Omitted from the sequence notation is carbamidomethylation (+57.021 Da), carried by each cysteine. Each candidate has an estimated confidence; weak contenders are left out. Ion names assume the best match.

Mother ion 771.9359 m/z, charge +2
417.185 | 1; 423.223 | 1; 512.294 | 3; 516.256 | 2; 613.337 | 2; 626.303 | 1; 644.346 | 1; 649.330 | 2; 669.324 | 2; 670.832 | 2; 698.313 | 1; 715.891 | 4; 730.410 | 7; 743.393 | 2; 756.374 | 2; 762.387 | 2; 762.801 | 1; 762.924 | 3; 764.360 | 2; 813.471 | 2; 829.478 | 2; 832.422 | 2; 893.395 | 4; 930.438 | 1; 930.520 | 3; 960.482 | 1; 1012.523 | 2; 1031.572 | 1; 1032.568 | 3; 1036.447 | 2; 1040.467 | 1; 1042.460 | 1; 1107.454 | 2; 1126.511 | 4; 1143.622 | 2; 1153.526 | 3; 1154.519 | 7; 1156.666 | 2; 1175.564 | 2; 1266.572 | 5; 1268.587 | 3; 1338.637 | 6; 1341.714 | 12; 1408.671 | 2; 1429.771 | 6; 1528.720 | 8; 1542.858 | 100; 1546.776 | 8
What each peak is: {"y8": 730.41, "y9": 829.48, "y10": 930.52, "y11": 1031.57, "b8": 813.47}
Suggested sequence: LPSTITTVSALPAGSK (prob. 0.90)
Mods: none; Elemental formula: C68H119N17O23; Precursor error: -6.0 ppm; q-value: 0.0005; From protein: Porphobilinogen deaminase (PDIGIT_LOCUS14496, A0A9W4XUN7); Protein's organism: Periconia digitata; Observed mass: 1541.857 Da; Order not fixed by the main ion series: L1-I5, S9-K16

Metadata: The sample was sourced from Periconia digitata. Recorded for this sample: strain: Y3 (CNCM I-4278); material: mycelium. Cleaved with trypsin. The mass spectrometer was timsTOF Pro.